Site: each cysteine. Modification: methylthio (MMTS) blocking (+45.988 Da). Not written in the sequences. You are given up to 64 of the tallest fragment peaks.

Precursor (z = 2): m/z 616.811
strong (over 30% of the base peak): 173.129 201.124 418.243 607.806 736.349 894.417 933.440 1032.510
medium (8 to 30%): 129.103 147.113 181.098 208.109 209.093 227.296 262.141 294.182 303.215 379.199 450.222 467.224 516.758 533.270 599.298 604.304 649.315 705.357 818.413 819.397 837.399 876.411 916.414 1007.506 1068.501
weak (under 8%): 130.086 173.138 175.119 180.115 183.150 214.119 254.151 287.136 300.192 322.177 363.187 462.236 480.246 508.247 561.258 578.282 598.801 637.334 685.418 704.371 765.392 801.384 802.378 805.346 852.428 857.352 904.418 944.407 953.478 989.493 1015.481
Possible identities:
1) QPIGTSAQSTDK: 99%
Chemical formula: C50H85N15O21
Observed mass: 1231.607 Da
Order taken from the database: Q1-P2
Peaks accounted for:
607.806 → prec-18(2+)
894.417 → y_9
736.349 → y_7
208.109 → b_2-18
1007.506 → y_10
209.093 → b_2-17
819.397 → y_8-18
129.103 → y_1-18
147.113 → y_1
450.222 → y_4
649.315 → y_6
837.399 → y_8
1068.501 → b_11-18
876.411 → y_9-18
262.141 → y_2
379.199 → b_4-17
637.334 → b_7-18
322.177 → b_3-17
130.086 → y_1-17
852.428 → b_9-18
765.392 → b_8-18
953.478 → b_10-18
363.187 → y_3
480.246 → b_5-17
578.282 → y_5
989.493 → y_10-18
287.136 → SAQ internal
561.258 → y_5-17

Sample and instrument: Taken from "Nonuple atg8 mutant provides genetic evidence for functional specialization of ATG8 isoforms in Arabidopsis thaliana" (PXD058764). The sample was sourced from Arabidopsis thaliana. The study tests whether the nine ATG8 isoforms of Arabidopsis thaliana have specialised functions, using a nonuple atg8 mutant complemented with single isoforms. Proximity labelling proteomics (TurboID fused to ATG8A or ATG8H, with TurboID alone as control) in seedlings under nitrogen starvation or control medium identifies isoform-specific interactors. Sample conditions: strain: Col-0; material: seedlings, 7-day-old; extract: streptavidin pull-down of biotinylated proteins, on-bead trypsin digest. The peptides result from digestion with trypsin. Recorded with HCD fragmentation (instrument: Orbitrap Exploris 480).